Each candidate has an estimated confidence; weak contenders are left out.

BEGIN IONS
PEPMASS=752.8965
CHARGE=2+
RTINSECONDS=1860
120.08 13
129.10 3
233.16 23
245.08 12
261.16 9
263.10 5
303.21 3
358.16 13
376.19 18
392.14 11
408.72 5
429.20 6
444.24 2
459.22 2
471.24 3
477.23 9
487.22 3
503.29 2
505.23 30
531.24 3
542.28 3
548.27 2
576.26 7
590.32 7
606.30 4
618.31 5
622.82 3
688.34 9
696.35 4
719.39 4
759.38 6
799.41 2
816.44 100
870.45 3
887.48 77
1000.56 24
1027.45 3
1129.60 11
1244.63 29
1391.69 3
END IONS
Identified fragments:
303.21	y2
503.29	y4
606.30	y5
719.39	y6
816.44	y7
408.72	y7++
887.48	y8
444.24	y8++
1000.56	y9
1129.60	y10
1244.63	y11
622.82	y11++
1391.69	y12
696.35	y12++
261.16	b2
376.19	b3
505.23	b4
618.31	b5
129.10	y1-H2O
799.41	y7-NH3
870.45	y8-NH3
487.22	b4-H2O
233.16	a2
477.23	a4
590.32	a5
245.08	internal-DE
263.10	internal-FD
358.16	internal-DEI
392.14	internal-FDE
429.20	internal-DEIA
120.08	imm. F
ID: LFDEIAPLCAERK
How sure: 99%
Mods: none
Chemical formula: C67H109N17O20S
Calculated mass: 1503.7755 Da
Explained intensity: 92%
Bond coverage: 10 of 12
From protein: Large ribosomal subunit protein bL17 (rplQ, B2UL54)
Measured neutral mass: 1503.778 Da
Order taken from the database: A10-E11, R12-K13

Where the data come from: The sample originates from Akkermansia muciniphila ATCC BAA-835. Experimental condition: strain: MucT (ATCC BAA-835); material: cells; medium: basal medium; treatment: vehicle control; time: 21 h. Digested with trypsin. Spectra from Orbitrap Exploris 480, fragmentation method HCD.